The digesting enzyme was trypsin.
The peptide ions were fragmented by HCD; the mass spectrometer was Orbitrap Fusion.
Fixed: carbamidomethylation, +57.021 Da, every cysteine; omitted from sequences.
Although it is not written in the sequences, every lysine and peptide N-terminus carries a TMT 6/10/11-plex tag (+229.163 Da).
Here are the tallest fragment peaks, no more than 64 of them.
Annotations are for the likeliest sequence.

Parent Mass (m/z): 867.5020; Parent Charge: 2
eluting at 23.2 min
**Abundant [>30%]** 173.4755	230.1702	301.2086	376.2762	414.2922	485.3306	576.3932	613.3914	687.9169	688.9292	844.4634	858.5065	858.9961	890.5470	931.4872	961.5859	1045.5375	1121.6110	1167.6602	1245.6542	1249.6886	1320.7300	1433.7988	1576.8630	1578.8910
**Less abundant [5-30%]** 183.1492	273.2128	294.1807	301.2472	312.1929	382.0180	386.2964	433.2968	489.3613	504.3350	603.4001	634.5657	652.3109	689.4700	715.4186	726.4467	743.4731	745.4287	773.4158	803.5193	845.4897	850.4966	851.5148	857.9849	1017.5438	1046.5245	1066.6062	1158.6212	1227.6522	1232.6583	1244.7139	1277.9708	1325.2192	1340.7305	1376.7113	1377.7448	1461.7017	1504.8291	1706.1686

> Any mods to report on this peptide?
The answer is no.

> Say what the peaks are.
376.2762  y1
489.3613  y2
576.3932  y3
689.4700  y4
803.5193  y5
890.5470  y6
961.5859  y7
1121.6110  y8
1249.6886  y9
1320.7300  y10
1433.7988  y11
301.2086  b1
414.2922  b2
485.3306  b3
613.3914  b4
773.4158  b5
844.4634  b6
931.4872  b7
1045.5375  b8
1158.6212  b9
1245.6542  b10
1232.6583  y9-NH3
1227.6522  b10-H2O
1340.7305  b11-H2O
273.2128  a1
386.2964  a2
745.4287  a5
1017.5438  a8
858.5065  precursor-H2O 2+
858.9961  precursor-NH3 2+
230.1702  cleaved tag

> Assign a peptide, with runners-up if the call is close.
ALAQCASNLSIK
Confidence in the match: high, 99%

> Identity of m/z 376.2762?
The peak at m/z 376.2762 is y1: the last residue (K), charge 1+.

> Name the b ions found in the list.
b1, b2, b3, b4, b5, b6, b7, b8, b9 and b10.